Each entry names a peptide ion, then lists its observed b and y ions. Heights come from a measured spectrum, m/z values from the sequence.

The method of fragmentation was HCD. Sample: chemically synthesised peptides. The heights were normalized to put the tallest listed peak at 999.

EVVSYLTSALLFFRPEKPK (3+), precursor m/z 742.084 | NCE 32
147.113 71 y1
229.118 899 b2
244.166 714 y2
328.187 128 b3
372.261 128 y3
415.219 57 b4
524.801 43 y8++
578.282 14 b5
581.343 71 y9++
598.356 171 y5
637.885 100 y10++
673.403 114 y11++
716.919 371 y12++
754.457 128 y6
767.443 999 y13++
823.985 885 y14++
901.525 228 y7
905.517 428 y15++
949.033 842 y16++
998.567 442 y17++
1048.594 471 y8
1161.678 357 y9
1274.762 171 y10
1345.799 100 y11
1432.831 114 y12
1533.879 100 y13

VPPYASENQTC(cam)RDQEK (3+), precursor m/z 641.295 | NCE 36
147.113 110 y1
197.128 240 b2
276.155 40 y2
404.214 70 y3
519.241 40 y4
589.765 70 y9++
654.286 50 y10++
675.342 40 y5
697.802 230 y11++
733.320 460 y12++
814.852 440 y13++
835.373 100 y6
863.378 999 y14++
911.905 70 y15++
936.420 190 y7
1064.479 90 y8
1178.522 160 y9
1307.564 80 y10
1394.596 100 y11
1465.634 100 y12

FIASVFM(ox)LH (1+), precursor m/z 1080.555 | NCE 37
156.077 999 y1
261.160 450 b2
269.161 360 y2
332.197 210 b3
416.196 70 y3
419.229 120 b4
518.297 40 b5
563.265 40 y4

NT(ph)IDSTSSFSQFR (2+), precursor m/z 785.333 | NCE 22
175.119 90 y1
296.064 190 b2
322.187 130 y2
409.148 90 b3
450.246 80 y3
524.175 200 b4
537.278 270 y4
611.207 70 b5
637.804 50 y11++
684.346 180 y5
771.378 260 y6
858.410 539 y7
959.458 260 y8
1046.490 350 y9
1161.517 999 y10
1248.478 60 b11
1274.601 220 y11

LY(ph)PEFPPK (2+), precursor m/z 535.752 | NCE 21
147.113 20 y1
244.166 40 y2
341.218 160 y3
357.121 839 b2
357.695 20 y6++
479.210 30 y7++
488.287 90 y4
583.216 60 b4
714.382 999 y6
730.285 110 b5
827.338 40 b6
957.412 50 y7

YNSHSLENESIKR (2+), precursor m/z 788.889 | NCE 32
175.119 490 y1
278.114 130 b2
303.214 130 y2
502.204 150 b4
503.330 180 y4
589.237 160 b5
606.820 519 y10++
650.336 280 y11++
707.358 210 y12++
746.416 220 y6
875.458 420 y7
988.542 539 y8
1075.574 999 y9
1299.665 200 y11

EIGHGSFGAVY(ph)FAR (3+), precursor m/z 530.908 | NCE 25
175.119 50 y1
246.156 80 y2
318.631 10 y4++
368.165 549 y5++
393.182 20 b8++
393.224 200 y3
403.683 140 y6++
428.701 50 b9++
432.194 40 y7++
505.728 20 y8++
581.268 20 b6
636.254 999 y4
674.795 70 y12++
728.336 40 b7
731.337 10 y13++
735.323 390 y5
785.358 120 b8
806.360 60 y6
856.395 340 b9
863.381 80 y7
955.463 40 b10

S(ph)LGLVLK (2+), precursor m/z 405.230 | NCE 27
147.113 210 y1
260.197 210 y2
281.090 10 b2
321.731 20 y6++
338.111 20 b3
359.265 100 y3
472.349 210 y4
529.371 999 y5
642.455 170 y6

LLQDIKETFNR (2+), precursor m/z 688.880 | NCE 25
227.175 166 b2
470.261 333 b4
537.278 166 y4
575.796 999 y9++
632.338 500 y10++
666.321 500 y5
794.416 500 y6
907.500 166 y7
1022.527 333 y8
1150.585 166 y9

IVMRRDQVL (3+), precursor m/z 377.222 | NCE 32
132.102 160 y1
213.160 40 b2
231.170 20 y2
328.705 20 b5++
386.218 999 b6++
450.248 470 b7++
459.253 230 y7++
499.782 30 b8++
508.787 829 y8++
630.357 20 y5

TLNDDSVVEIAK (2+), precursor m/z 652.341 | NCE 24
147.113 50 y1
215.139 569 b2
218.150 130 y2
329.182 90 b3
331.234 70 y3
444.209 70 b4
460.277 140 y4
545.275 190 y10++
559.236 60 b5
559.345 300 y5
601.817 90 y11++
646.268 20 b6
658.413 70 y6
745.336 20 b7
745.445 140 y7
844.405 20 b8
860.472 160 y8
973.447 20 b9
975.499 230 y9
1086.531 20 b10
1089.542 999 y10

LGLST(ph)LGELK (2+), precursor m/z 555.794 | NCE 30
147.113 210 y1
171.113 420 b2
260.197 310 y2
284.197 200 b3
371.229 120 b4
389.239 30 y3
414.199 30 y7++
446.261 470 y4
470.741 260 y8++
499.252 60 y9++
559.345 340 y5
740.359 110 y6
827.391 679 y7
940.475 230 y8
997.497 999 y9

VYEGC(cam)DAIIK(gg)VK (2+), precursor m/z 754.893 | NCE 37
147.113 160 y1
246.181 170 y2
263.139 410 b2
392.182 40 b3
449.203 30 b4
488.319 999 y3
601.403 729 y4
714.487 260 y5
785.524 280 y6
900.551 190 y7
1060.582 100 y8
1117.603 310 y9
1246.646 150 y10

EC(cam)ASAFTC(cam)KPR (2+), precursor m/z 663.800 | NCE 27
175.119 100 y1
272.172 290 y2
290.081 460 b2
361.118 100 b3
483.745 80 y8++
519.263 280 y9++
560.297 200 y4
599.279 629 y10++
661.345 599 y5
808.413 869 y6
879.451 549 y7
966.483 809 y8
1037.520 999 y9